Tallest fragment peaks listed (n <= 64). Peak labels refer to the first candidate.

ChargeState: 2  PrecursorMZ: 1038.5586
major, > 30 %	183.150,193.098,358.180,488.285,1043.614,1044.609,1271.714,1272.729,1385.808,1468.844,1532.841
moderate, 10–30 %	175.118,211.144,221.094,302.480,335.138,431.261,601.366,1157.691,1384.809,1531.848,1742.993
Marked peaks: 431.261 is y5, 488.285 is y6 +G, 601.366 is y7 +L, 1043.614 is y11, 1271.714 is y13 +DL, 1384.809 is y14 +I, 1531.848 is y15 +M(+15.99), 221.094 is b2 +GY, 335.138 is b3 +N, 193.098 is a2, 358.180 is int(PIM(+15.99))
Possible sequences:
1. GYNPIM(+15.99)IDLSELLLGGGGIK	probable
Modifications: oxidation on M6
Elemental formula: C93H154N22O29S
Mass error: +2.6 ppm
Intensity explained: 45%
Backbone bonds with an ion: 9 of 19
Order not fixed by the main ion series: G1-Y2, P4-I5, D8-L9, S10-L13, G16-K20

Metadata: Taxonomy: Microbacterium sp. The sample: strain: HG3. Cleaved with trypsin. The experiment used Q Exactive HF as its mass spectrometer.